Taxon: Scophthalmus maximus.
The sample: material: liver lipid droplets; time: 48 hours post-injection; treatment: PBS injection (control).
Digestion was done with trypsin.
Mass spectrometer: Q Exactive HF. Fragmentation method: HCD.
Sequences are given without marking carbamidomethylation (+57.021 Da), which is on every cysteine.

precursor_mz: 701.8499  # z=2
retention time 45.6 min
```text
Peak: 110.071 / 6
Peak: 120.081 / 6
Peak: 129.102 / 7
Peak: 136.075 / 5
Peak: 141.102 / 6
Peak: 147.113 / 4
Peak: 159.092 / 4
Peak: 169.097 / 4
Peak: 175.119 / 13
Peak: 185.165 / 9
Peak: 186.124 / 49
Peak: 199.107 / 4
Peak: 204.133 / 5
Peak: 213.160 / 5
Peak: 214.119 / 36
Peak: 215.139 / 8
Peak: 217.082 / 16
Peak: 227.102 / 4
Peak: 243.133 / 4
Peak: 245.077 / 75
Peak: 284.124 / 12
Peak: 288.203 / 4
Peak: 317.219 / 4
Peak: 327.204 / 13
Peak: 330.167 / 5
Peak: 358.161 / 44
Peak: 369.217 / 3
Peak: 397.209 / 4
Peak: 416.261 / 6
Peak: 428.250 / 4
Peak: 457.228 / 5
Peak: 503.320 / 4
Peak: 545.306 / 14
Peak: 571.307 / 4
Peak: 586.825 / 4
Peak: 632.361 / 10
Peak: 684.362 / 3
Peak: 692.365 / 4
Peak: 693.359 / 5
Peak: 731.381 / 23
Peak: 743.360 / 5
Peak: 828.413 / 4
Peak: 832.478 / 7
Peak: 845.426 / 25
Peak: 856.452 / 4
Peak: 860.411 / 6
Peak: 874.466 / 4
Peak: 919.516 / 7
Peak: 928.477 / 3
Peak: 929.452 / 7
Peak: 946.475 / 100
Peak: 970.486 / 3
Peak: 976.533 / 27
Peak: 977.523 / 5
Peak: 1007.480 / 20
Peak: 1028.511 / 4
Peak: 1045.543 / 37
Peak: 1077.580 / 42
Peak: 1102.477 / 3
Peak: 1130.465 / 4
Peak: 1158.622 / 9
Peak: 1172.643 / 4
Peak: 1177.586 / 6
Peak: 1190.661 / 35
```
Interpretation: DELVTNWEQIR
Confidence in the match: 99%
Modifications: none
Mass error: -2.6 ppm
Stretches of unproven order: D1-E2
Peak labels:
m/z 159.092: imm. W
m/z 175.119: y1+
m/z 185.165: internal-LV-CO
m/z 213.160: internal-LV
m/z 215.139: internal-EL-CO
m/z 217.082: a2+
m/z 243.133: internal-EL
m/z 245.077: b2+
m/z 288.203: y2+
m/z 330.167: a3+
m/z 358.161: b3+
m/z 416.261: y3+
m/z 457.228: b4+
m/z 545.306: y4+
m/z 571.307: y9-NH3++
m/z 731.381: y5+
m/z 845.426: y6+
m/z 929.452: y7-NH3+
m/z 946.475: y7+
m/z 1028.511: y8-NH3+
m/z 1045.543: y8+
m/z 1158.622: y9+
Probable second peptide in the scan: NVLTGSTVESVLGK, charge 2, m/z 702.39; its peaks: y1+ 147.113, y2+ 204.133, b2+ 214.119, y3+ 317.219, b3+ 327.204, b4+ 428.250, y5+ 503.320, y6+ 632.361, y8+ 832.478, y9+ 919.516, y10+ 976.533, y11+ 1077.580, y12+ 1190.661